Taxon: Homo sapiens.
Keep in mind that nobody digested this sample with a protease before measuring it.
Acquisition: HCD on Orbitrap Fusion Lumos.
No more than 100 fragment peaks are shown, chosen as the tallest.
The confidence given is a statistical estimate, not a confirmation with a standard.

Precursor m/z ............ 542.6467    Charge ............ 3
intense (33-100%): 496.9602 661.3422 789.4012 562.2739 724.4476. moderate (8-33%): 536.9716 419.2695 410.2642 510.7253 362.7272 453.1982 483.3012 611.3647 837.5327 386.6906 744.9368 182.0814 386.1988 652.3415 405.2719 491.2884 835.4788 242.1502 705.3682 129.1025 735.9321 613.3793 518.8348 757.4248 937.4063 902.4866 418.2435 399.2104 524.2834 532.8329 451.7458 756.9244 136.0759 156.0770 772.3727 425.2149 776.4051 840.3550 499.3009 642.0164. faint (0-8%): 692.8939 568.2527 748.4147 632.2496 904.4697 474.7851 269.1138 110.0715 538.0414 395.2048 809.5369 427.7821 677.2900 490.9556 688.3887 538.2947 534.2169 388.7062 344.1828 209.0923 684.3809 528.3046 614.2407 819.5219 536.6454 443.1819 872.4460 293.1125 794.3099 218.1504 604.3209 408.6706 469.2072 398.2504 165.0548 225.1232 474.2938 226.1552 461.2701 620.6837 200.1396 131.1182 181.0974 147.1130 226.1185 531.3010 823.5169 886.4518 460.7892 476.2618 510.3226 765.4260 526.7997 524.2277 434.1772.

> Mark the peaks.
110.0715 is imm H, 136.0759 is imm Y, 156.0770 is y1+, 225.1232 is b2-NH3+, 226.1552 is internal-PK, 242.1502 is b2+, 362.7272 is b6++, 386.1988 is y6-H2O++, 386.6906 is y6-NH3++, 395.2048 is y6++, 398.2504 is b3+, 399.2104 is y3+, 410.2642 is b7-H2O++, 419.2695 is b7++, 451.7458 is y7++, 474.2938 is b8-H2O++, 474.7851 is b8-NH3++, 483.3012 is b8++, 499.3009 is b4+, 532.8329 is b9++, 536.6454 is precursor-H2O+++, 536.9716 is precursor-NH3+++, 562.2739 is y4+, 661.3422 is y5+, 684.3809 is y11-NH3++, 692.8939 is y11++, 724.4476 is b6+, 735.9321 is b12++, 748.4147 is y12-NH3++, 756.9244 is y12++, 757.4248 is y12++ isotope, 772.3727 is y6-NH3+, 789.4012 is y6+, 809.5369 is a7+, 819.5219 is b7-H2O+, 837.5327 is b7+, 902.4866 is y7+

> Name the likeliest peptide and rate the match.
IQRTPKIQVYSRH
Posterior probability: 0.99

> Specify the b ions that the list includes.
b2, b3, b4, b6, b7, b8, b9 and b12.

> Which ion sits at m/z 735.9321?
m/z 735.9321 is b12++: the first 12 residues (IQRTPKIQVYSR), charge 2+.

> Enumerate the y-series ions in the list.
y1, y3, y4, y5, y6, y7, y11 and y12.